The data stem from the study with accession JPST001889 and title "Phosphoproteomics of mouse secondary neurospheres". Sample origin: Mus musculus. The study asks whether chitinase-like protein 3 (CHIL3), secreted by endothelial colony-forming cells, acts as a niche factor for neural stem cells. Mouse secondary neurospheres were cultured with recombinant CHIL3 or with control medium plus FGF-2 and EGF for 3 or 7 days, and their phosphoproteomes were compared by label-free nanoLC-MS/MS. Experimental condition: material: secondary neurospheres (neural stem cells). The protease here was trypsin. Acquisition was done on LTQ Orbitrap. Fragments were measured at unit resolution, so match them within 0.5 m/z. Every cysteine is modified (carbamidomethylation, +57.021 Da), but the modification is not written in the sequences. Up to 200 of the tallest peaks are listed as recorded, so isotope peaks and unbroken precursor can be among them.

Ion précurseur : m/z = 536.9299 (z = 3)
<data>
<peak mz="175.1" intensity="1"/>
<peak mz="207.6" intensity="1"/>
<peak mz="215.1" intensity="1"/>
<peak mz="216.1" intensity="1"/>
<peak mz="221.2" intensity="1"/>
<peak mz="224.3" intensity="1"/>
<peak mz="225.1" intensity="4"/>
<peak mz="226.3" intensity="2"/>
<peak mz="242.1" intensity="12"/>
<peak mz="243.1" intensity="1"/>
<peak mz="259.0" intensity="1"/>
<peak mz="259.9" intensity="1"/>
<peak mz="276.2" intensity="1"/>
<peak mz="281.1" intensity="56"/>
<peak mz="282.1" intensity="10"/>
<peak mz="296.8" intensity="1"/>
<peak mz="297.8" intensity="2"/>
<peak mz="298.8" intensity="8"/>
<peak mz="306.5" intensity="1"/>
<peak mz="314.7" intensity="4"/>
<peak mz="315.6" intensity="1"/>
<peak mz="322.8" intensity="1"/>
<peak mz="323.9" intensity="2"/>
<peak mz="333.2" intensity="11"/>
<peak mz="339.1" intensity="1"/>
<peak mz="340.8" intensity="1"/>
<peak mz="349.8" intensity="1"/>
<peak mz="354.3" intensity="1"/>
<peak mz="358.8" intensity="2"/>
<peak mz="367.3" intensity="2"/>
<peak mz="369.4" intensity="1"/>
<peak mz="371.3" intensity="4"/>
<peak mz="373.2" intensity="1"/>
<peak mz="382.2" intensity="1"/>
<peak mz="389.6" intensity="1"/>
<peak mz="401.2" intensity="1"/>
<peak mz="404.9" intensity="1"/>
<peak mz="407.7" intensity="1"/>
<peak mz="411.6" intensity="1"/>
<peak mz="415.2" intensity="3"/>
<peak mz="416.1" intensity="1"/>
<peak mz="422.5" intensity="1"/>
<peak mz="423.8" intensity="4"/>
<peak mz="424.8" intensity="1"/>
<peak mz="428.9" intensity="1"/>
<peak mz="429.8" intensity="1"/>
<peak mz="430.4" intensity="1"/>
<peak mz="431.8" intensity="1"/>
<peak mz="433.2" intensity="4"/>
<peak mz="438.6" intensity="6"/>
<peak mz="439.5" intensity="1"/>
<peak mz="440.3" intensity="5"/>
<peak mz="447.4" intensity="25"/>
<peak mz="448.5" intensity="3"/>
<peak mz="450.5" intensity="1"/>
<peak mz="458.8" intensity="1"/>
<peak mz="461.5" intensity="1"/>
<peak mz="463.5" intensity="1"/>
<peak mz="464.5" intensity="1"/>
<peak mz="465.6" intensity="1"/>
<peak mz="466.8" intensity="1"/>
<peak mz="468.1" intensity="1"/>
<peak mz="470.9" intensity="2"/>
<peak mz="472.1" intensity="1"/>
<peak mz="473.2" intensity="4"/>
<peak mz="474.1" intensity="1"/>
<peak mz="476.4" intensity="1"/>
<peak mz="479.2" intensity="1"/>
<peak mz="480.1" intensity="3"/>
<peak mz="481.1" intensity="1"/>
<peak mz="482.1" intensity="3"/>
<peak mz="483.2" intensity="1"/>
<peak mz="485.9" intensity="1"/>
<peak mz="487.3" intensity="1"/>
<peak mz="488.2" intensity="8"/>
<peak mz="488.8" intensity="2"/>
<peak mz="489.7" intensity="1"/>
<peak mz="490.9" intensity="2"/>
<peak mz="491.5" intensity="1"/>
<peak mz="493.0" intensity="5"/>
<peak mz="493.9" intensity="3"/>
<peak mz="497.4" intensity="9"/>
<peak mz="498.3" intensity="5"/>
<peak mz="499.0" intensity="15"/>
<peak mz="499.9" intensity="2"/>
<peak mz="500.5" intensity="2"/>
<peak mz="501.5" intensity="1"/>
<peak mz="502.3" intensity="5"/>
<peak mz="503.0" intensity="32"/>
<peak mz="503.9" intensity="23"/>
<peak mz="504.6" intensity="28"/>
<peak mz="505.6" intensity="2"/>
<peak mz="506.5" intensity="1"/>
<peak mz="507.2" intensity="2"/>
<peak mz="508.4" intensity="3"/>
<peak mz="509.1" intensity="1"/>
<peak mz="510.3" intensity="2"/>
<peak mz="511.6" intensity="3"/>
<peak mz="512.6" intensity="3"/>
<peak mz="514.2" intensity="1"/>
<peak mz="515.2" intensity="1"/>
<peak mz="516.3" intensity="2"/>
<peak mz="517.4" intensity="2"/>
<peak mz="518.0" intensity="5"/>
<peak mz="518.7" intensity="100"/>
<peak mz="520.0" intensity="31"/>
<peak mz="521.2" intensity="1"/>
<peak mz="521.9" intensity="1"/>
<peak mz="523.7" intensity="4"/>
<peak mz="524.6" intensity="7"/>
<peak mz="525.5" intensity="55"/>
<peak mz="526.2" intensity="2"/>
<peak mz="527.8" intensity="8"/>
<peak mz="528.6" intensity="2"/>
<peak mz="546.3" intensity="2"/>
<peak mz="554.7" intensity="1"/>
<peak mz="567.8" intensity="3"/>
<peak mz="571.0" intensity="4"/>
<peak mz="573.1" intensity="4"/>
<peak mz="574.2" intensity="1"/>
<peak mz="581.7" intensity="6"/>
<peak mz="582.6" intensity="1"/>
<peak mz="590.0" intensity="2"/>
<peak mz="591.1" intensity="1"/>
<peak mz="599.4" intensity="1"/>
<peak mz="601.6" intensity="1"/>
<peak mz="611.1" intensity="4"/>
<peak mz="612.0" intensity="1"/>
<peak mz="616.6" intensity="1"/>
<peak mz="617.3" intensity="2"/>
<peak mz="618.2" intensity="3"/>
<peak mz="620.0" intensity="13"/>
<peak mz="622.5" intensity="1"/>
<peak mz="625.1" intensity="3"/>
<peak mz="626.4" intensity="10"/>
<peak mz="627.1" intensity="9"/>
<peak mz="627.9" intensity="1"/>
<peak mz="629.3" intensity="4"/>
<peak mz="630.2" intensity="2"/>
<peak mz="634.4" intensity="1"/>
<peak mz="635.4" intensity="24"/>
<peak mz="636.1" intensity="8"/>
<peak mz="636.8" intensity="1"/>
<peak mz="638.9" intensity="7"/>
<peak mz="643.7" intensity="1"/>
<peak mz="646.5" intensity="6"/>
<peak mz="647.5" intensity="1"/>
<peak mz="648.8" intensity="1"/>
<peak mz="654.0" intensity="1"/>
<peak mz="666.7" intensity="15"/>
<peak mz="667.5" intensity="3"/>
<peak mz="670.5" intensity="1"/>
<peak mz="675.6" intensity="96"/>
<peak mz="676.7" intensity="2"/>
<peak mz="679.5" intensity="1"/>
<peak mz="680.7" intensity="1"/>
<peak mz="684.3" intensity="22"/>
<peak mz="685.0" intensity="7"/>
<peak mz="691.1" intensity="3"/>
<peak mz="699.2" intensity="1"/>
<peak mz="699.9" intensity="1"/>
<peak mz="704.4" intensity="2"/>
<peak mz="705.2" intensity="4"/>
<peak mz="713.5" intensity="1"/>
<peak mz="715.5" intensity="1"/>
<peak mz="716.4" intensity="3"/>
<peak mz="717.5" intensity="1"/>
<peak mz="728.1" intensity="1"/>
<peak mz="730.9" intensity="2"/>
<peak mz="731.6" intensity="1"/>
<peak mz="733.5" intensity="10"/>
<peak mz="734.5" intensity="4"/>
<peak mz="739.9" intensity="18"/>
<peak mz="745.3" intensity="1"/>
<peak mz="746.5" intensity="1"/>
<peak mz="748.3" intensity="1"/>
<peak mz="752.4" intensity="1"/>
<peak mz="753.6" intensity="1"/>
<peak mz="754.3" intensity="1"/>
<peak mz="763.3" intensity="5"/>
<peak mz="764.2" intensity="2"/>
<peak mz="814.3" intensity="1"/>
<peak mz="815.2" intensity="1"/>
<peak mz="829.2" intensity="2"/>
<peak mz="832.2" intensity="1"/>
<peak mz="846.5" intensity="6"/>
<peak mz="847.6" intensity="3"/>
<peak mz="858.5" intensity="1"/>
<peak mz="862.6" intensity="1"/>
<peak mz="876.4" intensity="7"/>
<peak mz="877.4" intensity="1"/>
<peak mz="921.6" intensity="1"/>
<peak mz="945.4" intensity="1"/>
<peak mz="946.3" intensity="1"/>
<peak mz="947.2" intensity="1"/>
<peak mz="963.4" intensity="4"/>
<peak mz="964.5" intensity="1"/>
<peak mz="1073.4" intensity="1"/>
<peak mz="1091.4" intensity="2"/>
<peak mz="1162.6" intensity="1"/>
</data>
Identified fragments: 333.2 y3 +GTR, 447.4 y4 +N, 518.7 y5 +A, 646.5 y6 +Q, 733.5 y7 +S, 846.5 y8 +L, 423.8 y8++, 620.0 y11++ +S[Phospho]PK, 684.3 y12++ +E, 242.1 b2 +LQ, 371.3 b3 +E, 635.4 b5 +S[Phospho]P, 876.4 b7 +KL, 963.4 b8 +S, 638.9 b11++ +QAN, 571.0 y11-H3PO4++, 675.6 y12-H2O++, 440.3 b4-H3PO4, 497.4 b9-H3PO4++, 590.0 b11-H3PO4++, 527.8 y10-H2O++ or y10-NH3++, 504.6 precursor-H3PO4+++, 448.5 y4 isotope, 647.5 y6 isotope, 734.5 y7 isotope, 847.6 y8 isotope, 877.4 b7 isotope, 964.5 b8 isotope
Ranking:
  LQES[Phospho]PKLSQANGTR [99%]
Mods: phosphorylation on S4
Calculated mass: 1607.7668 Da
Precursor mass error: +0.6 ppm
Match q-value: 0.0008
Residues the ladder does not order: L1-Q2, S4-P5, G12-R14